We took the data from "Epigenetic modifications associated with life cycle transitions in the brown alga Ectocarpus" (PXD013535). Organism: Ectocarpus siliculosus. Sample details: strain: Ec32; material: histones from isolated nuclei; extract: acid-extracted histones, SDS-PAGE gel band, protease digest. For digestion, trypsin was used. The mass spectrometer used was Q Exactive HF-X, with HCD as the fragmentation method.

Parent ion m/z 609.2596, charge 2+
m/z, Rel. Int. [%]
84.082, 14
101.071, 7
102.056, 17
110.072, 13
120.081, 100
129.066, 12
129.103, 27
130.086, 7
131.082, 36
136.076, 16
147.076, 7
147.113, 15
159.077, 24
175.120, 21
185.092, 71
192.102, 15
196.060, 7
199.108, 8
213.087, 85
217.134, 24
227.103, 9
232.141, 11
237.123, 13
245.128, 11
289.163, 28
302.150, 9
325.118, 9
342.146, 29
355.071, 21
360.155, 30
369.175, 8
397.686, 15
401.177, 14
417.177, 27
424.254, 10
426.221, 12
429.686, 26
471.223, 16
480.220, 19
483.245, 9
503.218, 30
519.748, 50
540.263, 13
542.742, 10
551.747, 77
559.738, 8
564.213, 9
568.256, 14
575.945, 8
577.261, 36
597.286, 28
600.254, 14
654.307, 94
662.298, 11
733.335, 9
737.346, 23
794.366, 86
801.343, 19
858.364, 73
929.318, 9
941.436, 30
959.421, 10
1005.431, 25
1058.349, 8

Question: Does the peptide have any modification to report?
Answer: Yes. Modification list: oxidation on M5.

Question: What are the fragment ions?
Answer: [(110.072, "immonium H"), (120.081, "immonium F"), (175.120, "y1"), (185.092, "a2"), (213.087, "b2"), (217.134, "internal PF-CO"), (232.141, "y2"), (245.128, "internal PF"), (289.163, "y3"), (302.150, "internal PFG"), (342.146, "b3-H2O"), (360.155, "b3"), (369.175, "y9-CH4SO++"), (397.686, "y10-CH4SO++"), (401.177, "y9++"), (417.177, "b4"), (426.221, "y4"), (429.686, "y10++"), (471.223, "y11-CH4SO++"), (483.245, "y5"), (503.218, "y11++"), (519.748, "y12-CH4SO++"), (540.263, "y6"), (551.747, "y12++"), (564.213, "b5"), (577.261, "parent-CH4SO++"), (597.286, "y7"), (600.254, "parent-H2O++"), (654.307, "y8"), (737.346, "y9-CH4SO"), (794.366, "y10-CH4SO"), (801.343, "y9"), (858.364, "y10"), (941.436, "y11-CH4SO"), (1005.431, "y11")]

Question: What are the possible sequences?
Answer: DPFGM(+15.99)GGGGHGGR
Reliability: confident, 99%

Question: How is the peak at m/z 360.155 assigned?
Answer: The peak at m/z 360.155 is b3: the first 3 residues (DPF), charge 1+.